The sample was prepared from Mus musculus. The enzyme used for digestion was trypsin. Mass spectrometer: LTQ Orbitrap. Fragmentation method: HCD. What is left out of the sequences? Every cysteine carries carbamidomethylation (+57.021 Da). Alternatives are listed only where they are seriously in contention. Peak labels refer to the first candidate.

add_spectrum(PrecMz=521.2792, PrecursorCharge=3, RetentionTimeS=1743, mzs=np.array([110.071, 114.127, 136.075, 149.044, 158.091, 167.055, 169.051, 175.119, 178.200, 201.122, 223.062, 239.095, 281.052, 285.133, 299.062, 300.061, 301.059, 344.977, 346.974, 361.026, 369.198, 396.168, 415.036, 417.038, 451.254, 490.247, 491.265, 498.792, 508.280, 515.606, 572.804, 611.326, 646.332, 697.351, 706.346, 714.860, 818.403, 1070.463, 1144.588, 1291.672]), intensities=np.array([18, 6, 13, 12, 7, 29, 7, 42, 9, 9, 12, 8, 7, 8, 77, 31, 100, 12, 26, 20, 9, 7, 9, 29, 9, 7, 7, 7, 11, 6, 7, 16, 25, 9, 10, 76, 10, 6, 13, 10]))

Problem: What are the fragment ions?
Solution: 175.119 = y1 +R, 369.198 = y3 +GH, 611.326 = y5 +LE, 508.280 = y8^2 +K[+32.0564]ED, 1144.588 = y9 +E, 572.804 = y9^2, 1291.672 = y10 +F, 646.332 = y10^2, 714.860 = y11^2 +H, 158.091 = y1-17, 706.346 = y11-17^2, 515.606 = prec-17^3, 110.071 = Imm-H

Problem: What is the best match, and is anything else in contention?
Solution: [+32.0564]-THFEK[+32.0564]EDLEGHR
ID confidence: highly likely, 90%
Close rivals: n/a